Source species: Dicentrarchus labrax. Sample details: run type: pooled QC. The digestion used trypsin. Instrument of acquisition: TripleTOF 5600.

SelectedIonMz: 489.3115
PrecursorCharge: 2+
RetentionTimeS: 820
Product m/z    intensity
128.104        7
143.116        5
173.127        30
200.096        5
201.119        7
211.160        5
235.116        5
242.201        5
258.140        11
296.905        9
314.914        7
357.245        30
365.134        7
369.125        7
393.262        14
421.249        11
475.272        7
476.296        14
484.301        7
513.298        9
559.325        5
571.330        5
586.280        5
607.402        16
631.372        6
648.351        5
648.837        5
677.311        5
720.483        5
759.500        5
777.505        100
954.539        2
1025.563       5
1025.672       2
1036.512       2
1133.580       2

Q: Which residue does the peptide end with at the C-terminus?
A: It is lysine (K).

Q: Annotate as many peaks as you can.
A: 777.505 -> y_7, 173.127 -> a_2, 357.245 -> y_3, 607.402 -> y_5, 476.296 -> y_4-H2O, 720.483 -> y_6

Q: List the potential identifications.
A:
* SIGLLHPLK (95%)

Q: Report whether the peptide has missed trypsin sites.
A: Missed sites: 0.

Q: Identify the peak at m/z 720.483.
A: That's y_6 at m/z 720.483, in other words the last 6 residues (LLHPLK), charge 1+.

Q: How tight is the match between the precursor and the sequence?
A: Taking 489.3108 as the calculated m/z, the error equals +1.5 ppm.

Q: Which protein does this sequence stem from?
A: Titin (A0A8P4FY84), residues 4926 to 4934.